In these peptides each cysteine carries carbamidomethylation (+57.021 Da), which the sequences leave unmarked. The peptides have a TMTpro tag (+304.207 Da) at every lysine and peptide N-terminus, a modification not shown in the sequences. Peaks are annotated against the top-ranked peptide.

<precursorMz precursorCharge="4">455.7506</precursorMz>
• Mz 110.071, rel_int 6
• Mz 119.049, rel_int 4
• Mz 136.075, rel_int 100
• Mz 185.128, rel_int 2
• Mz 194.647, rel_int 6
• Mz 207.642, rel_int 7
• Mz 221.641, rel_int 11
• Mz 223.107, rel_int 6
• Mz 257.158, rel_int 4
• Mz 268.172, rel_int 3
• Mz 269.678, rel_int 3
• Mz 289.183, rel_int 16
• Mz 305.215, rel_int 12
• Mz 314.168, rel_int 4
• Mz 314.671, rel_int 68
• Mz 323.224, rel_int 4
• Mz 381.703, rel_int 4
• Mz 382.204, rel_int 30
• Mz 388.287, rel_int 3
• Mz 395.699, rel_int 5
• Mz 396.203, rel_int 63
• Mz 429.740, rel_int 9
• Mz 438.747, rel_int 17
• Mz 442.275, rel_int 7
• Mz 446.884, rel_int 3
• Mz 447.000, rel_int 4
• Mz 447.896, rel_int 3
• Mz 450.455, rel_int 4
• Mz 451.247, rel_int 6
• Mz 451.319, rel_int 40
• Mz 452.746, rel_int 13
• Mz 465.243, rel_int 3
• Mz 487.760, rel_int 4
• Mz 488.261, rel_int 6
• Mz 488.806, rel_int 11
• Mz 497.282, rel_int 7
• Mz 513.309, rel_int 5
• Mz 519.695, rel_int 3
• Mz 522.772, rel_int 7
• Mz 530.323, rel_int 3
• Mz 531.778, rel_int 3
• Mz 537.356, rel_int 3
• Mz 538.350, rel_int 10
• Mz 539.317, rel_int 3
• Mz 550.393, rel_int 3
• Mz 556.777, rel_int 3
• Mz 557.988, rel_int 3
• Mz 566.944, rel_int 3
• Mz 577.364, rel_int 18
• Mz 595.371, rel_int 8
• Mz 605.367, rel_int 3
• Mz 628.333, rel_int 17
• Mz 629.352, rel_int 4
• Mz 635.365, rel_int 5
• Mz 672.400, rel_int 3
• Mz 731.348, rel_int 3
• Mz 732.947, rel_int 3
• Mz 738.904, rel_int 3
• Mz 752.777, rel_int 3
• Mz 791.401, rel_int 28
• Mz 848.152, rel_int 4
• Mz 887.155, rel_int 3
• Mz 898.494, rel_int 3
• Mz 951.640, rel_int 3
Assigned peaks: 451.319 -> y1 +K, 538.350 -> y2 +S, 269.678 -> y2++, 595.371 -> y3 +G, 442.275 -> b1 +H, 221.641 -> b1++, 513.309 -> b2 +A, 257.158 -> b2++, 628.333 -> b3 +D, 314.671 -> b3++, 791.401 -> b4 +Y, 396.203 -> b4++, 452.746 -> b5++ +I, 488.261 -> b6++ +A, 531.778 -> b7++ +S, 577.364 -> y3-H2O, 289.183 -> y3-H2O++, 898.494 -> y6-H2O, 522.772 -> b7-H2O++, 451.247 -> precursor-H2O++++, 185.128 -> internal IA, 110.071 -> H immonium, 136.075 -> Y immonium, 305.215 -> cleaved tag
Top hit: HADYIASYGSK (0.99)
PTMs: only the fixed ones | Calculated monoisotopic mass: 1818.9761 Da | Source protein: Geranylgeranyl transferase type-2 subunit beta (RABGGTB, P53611) | Order taken from the database: none

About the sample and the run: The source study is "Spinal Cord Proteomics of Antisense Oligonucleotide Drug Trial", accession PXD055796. Sample origin: Homo sapiens. Conditions of this sample: run type: fraction series; material: spinal cord tissue; extract: high-pH reversed-phase peptide fraction; fraction: 87. Proteins were cut into peptides with trypsin. Instrument = Orbitrap Astral; fragmentation = HCD.